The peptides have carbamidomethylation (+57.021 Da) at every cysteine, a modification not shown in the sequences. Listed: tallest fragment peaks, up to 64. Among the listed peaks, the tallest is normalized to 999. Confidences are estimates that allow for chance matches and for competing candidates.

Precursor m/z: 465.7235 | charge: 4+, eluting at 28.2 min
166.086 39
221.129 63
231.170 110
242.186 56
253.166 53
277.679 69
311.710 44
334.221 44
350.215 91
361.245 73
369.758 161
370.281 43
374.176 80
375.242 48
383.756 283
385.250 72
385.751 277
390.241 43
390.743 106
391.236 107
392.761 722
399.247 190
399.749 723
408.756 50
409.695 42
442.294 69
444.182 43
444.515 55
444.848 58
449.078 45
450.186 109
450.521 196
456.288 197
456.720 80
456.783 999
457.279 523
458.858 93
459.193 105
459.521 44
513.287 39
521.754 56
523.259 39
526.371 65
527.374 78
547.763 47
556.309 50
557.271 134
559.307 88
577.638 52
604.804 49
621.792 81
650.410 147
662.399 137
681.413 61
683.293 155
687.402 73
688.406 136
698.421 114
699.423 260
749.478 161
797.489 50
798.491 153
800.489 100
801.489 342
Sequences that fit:
- RGM[Oxidation]GSLEAMAKGSETRY	0.60
Observed mass: 1858.865 Da
Fragment ions: 374.18 = b7(2+); 409.70 = b8(2+); 521.75 = y9(2+); 557.27 = y10(2+); 621.79 = y11(2+)

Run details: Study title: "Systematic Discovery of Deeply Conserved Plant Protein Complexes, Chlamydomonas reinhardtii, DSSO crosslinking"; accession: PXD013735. The sample material stems from Chlamydomonas reinhardtii. Co-fractionation and crosslinking mass spectrometry to discover conserved protein complexes in Chlamydomonas reinhardtii. A native cell extract was separated by size exclusion chromatography. Each fraction was crosslinked with DSSO and digested with trypsin or chymotrypsin, and each digest was run twice. The sample: run type: fraction series; strain: UTEX 90; material: whole-cell native extract; treatment: DSSO crosslinking (0.5 mM, 1 hour); extract: size exclusion chromatography fraction of native extract; fraction: SEC fraction 15. Enzyme used for proteolysis: chymotrypsin. MS instrument: Orbitrap Fusion Lumos | fragmentation: CID.